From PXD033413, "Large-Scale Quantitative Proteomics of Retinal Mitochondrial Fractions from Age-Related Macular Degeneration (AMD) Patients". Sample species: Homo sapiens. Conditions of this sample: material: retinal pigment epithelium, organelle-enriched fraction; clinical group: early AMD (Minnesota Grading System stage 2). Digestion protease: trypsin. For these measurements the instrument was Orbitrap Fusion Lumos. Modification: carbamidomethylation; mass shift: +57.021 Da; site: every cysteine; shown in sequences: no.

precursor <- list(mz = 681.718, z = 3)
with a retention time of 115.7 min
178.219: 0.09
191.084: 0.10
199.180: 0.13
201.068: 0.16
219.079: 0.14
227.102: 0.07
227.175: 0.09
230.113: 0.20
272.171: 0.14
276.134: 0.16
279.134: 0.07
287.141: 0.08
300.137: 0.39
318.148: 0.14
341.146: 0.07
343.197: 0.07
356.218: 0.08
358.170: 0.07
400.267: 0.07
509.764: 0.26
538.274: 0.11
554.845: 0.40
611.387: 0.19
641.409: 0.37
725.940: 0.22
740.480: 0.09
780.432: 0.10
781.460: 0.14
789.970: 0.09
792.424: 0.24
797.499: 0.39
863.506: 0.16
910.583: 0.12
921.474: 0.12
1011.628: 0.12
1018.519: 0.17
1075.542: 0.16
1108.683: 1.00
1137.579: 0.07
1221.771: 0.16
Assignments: y11 at 1108.683, y11^2 at 554.845, y8 at 797.499, b3-H2O at 300.137, y6 at 641.409, y14^2 at 725.940, internal QT at 230.113, y12^2 at 611.387, internal FQ at 276.134, b2-H2O at 201.068, y12 at 1221.771, y16^2 at 863.506, b2 at 219.079, y2 at 272.171, b3 at 318.148, y15-NH3^2 at 781.460, y9 at 910.583, y10 at 1011.628, a2 at 191.084, y15^2 at 789.970, y7 at 740.480, internal TQL at 343.197, y3 at 400.267, internal QTQ at 358.170
What it could be:
1) MSVFQTQLPTLGVGALKPR (prob. 99%)
PTMs: none
Monoisotopic mass: 2042.1347 Da
Protein match: Protein transport protein Sec24A (SEC24A, O95486)